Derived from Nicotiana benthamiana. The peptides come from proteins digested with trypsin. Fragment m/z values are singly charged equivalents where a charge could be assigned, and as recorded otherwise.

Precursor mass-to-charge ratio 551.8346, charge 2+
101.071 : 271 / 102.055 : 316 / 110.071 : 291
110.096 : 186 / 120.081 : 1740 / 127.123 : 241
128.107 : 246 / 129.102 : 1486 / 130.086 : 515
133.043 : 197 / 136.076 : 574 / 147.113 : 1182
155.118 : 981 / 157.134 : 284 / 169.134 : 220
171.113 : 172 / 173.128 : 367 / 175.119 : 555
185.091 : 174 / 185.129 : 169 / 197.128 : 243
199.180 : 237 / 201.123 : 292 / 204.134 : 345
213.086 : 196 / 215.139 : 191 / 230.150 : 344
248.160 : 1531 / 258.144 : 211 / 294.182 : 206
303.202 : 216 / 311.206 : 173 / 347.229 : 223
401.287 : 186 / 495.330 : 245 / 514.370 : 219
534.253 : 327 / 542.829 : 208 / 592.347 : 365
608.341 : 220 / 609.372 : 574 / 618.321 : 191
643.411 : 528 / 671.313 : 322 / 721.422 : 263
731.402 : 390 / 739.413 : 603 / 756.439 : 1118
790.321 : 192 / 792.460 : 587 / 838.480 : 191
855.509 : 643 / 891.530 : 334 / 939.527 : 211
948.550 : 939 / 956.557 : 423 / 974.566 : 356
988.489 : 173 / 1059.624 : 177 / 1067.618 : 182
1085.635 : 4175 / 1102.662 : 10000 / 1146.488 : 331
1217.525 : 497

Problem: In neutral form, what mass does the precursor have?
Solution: The value is 1101.655 Da, the product of (m/z − 1.00728) and 2.

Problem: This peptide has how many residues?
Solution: 10 residues.

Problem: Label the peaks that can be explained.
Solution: p (1102.662); imm(F) (120.081); y2 (248.160); y1-H2O (129.102); y1 (147.113); b7 (756.439); b1 (155.118); y9 (948.550); b8 (855.509); b7-NH3 (739.413); y7 (792.460); b6 (609.372); y1-NH3 (130.086); b9 (956.557); b6-NH3 (592.347); y2-H2O (230.150); y8 (891.530); y6 (721.422); b5 (495.330); a1 (127.123); y3 (347.229); y5 (608.341); b9-NH3 (939.527); p-H2O++ (542.829); b3-NH3 (294.182); b8-NH3 (838.480); b3 (311.206)

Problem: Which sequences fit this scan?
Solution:
  [Delta:H(2)C(2)]-KGVAINFVTK | probable, 90%

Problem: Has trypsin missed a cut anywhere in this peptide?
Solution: Uncut after K1; total 1.

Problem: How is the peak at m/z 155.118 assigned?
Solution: The peak at m/z 155.118 is the ion b1, which here means the first residue (K), charge 1+.

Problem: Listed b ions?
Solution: b1, b3, b5, b6, b7, b8 and b9.

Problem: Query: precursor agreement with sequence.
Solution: Since the calculated m/z is 551.8346, the error works out to 0.0 ppm.